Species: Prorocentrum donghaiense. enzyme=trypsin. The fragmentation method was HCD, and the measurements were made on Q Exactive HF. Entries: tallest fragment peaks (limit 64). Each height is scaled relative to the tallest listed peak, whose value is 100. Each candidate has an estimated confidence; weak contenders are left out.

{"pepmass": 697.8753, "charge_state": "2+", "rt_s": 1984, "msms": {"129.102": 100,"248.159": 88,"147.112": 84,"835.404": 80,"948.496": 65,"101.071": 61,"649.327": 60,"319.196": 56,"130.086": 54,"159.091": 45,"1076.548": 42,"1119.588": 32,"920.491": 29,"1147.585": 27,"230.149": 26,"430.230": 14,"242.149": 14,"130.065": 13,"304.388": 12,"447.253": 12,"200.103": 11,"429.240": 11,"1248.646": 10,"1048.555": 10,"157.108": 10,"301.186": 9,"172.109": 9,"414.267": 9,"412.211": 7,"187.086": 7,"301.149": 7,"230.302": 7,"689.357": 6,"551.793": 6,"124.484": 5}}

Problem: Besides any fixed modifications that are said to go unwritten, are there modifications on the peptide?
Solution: No modification to report.

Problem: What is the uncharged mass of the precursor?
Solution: Mass (neutral) 1393.736 Da, computed as (m/z − 1.00728) × 2.

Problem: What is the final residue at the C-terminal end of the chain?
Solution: Lysine, K.

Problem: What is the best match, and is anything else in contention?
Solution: RYTVEWLQATK
Match confidence: 0.99

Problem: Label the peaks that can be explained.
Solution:
y1-H2O: 129.102
y2: 248.159
y1: 147.112
b6: 835.404
b7: 948.496
Imm-Q: 101.071
b5: 649.327
y3: 319.196
y1-NH3: 130.086
Imm-W: 159.091
b8: 1076.548
a9: 1119.588
a7: 920.491
b9: 1147.585
y2-H2O: 230.149
y4-NH3: 430.230
internal LQ: 242.149
y4: 447.253
internal QA: 200.103
y4-H2O: 429.240
b10: 1248.646
a8: 1048.555
y3-H2O: 301.186
internal QA-CO: 172.109
internal QAT: 301.149
prec-NH3++: 689.357

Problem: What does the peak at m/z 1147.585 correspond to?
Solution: m/z 1147.585 corresponds to b9, i.e. the first 9 residues (RYTVEWLQA), charge 1+.

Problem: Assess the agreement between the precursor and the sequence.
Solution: Referenced to the computed m/z of 697.8750, the error is +0.5 ppm.

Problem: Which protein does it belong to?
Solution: Protein S-acyltransferase (PCOR1329_LOCUS23884, A0ABN9S0Q3, Prorocentrum cordatum), residues 227 to 237; it is shared, with other genes numbering 1.

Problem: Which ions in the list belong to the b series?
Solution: b5, b6, b7, b8, b9 and b10.